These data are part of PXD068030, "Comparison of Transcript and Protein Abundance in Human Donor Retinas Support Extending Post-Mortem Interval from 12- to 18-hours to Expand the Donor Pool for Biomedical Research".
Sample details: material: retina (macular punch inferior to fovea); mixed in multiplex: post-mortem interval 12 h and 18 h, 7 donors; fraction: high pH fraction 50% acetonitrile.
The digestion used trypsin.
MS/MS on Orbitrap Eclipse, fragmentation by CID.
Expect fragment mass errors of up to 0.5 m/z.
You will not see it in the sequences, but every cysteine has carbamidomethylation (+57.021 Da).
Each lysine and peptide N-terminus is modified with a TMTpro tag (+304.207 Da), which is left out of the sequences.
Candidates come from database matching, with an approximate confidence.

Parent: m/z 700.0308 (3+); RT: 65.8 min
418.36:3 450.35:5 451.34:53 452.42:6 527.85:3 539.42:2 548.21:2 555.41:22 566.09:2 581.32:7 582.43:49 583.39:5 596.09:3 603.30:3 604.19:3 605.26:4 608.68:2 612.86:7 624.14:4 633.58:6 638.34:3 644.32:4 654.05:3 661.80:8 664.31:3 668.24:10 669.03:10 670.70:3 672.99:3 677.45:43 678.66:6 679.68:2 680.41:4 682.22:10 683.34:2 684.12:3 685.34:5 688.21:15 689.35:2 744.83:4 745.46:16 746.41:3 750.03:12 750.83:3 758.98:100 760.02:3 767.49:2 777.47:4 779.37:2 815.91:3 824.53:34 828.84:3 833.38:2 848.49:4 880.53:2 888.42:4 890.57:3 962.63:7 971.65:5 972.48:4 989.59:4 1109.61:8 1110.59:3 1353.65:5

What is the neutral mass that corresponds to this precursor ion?
M = (m/z − 1.00728) × 3 = 2097.071 Da.

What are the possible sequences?
LTNSQNFDEYMK
Confidence: near certain, 99%

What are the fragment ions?
451.34,y1
582.43,y2
745.46,y3
989.59,y5
418.36,b1
848.49,b5
962.63,b6
1109.61,b7
555.41,b7 2+
612.86,b8 2+
1353.65,b9
677.45,b9 2+
758.98,b10 2+
824.53,b11 2+
668.24,b9-H2O 2+
750.03,b10-H2O 2+
452.42,y1 iso1
583.39,y2 iso1
746.41,y3 iso1
1110.59,b7 iso1

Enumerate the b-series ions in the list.
b1, b5, b6, b7, b8, b9, b10 and b11.

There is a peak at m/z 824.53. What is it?
The ion observed at m/z 824.53 is b11 2+. It represents the first 11 residues (LTNSQNFDEYM), charge 2+.

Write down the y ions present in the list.
y1, y2, y3 and y5.